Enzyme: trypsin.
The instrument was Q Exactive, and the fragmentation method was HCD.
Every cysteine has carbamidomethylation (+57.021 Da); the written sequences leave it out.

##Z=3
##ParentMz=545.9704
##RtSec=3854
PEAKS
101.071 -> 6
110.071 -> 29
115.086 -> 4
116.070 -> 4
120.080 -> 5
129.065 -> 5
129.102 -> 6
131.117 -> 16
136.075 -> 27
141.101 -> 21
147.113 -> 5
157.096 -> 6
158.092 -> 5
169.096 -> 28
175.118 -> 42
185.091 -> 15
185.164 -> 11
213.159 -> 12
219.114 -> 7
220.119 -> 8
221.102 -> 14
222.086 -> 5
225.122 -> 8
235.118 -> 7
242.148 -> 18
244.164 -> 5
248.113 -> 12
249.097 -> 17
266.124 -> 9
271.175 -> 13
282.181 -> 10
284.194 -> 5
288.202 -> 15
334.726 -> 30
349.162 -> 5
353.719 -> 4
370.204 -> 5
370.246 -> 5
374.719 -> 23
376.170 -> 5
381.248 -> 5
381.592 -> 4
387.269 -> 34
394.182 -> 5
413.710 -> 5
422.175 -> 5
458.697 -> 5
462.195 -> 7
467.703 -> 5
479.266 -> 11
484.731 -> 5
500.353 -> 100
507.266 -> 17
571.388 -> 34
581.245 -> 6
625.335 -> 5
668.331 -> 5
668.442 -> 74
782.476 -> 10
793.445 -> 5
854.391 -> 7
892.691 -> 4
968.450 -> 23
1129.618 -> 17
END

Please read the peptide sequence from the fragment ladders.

Neutral mass 1634.889 Da (precursor m/z 545.9704, 3+).

From the C-terminus, the y series, with water plus one proton (19.018) as its origin:
y1 175.118: +156.100 = R
y2 288.202: +113.084 = L/I
y3 387.269: +99.067 = V
y4 500.353: +113.084 = L/I
y5 571.388: +71.035 = A
y6 668.442: +97.054 = P
y7 782.476: +114.034 = N
y? 1129.618: +347.142 = a gap, not read here
Gap between the last y ion and the whole peptide (MH+): 506.28 = a gap, not read here

b ladder (N-terminus first), start = proton (1.007):
b2 242.148: +241.141 = a mass that would fit L/I + Q
b3 370.204: +128.056 = Q
b4 507.266: +137.062 = H
b? 968.450: +461.184 = a gap, not read here

Result: [gap 241.141]QH[gap 347.142]NPALVLR, incomplete where a mass is shown. L is written for L/I.

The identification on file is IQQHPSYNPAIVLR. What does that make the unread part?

241.141: IQ, 241.143 by calculation
347.142: PSY, 347.148 by calculation
Peptide mass: 1634.889 Da (calculated).

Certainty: high
Fragment ions: 175.118: y1, 288.202: y2, 387.269: y3, 500.353: y4, 571.388: y5, 668.442: y6, 334.726: y6^2, 782.476: y7, 1129.618: y10, 242.148: b2, 370.204: b3, 507.266: b4, 968.450: b8, 484.731: b8^2, 158.092: y1-17, 271.175: y2-17, 370.246: y3-17, 625.335: y11-17^2, 225.122: b2-17, 479.266: a4, 141.101: internal PA-28, 157.096: internal PS-28, 169.096: internal PA, 185.091: internal PS, 185.164: internal IV-28, 213.159: internal IV, 235.118: internal HP, 266.124: internal QH, 282.181: internal PAI, 284.194: internal AIV, 381.248: internal PAIV, 394.182: internal QQH, 462.195: internal PSYN, 101.071: immonium Q, 110.071: immonium H, 136.075: immonium Y